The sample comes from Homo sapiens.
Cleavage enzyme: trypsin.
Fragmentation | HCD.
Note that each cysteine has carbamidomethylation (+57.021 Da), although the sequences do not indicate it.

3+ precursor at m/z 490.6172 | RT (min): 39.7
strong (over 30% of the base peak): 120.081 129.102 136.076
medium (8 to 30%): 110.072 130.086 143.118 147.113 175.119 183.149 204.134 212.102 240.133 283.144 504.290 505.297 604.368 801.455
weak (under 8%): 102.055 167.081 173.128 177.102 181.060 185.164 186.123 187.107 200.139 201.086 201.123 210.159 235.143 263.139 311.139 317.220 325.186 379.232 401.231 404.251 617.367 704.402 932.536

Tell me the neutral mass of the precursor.
In daltons, 1468.830, from (m/z − 1.00728) × 3.

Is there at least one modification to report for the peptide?
No modification to report.

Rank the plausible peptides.
KVYFAEKVTSLGK (99%)

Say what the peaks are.
m/z 102.055: Imm-E
m/z 120.081: Imm-F
m/z 129.102: y1-H2O
m/z 130.086: y1-NH3
m/z 136.076: Imm-Y
m/z 147.113: y1
m/z 186.123: y2-H2O
m/z 187.107: y2-NH3
m/z 204.134: y2
m/z 210.159: b2-H2O
m/z 317.220: y3
m/z 404.251: y4
m/z 505.297: y5
m/z 604.368: y6
m/z 932.536: y9

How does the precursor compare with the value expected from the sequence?
The calculated m/z equals 490.6169; accordingly, the error equals +0.5 ppm.

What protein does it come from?
Cysteine-rich protein 2 (CRIP2, P52943), residues 132 to 144.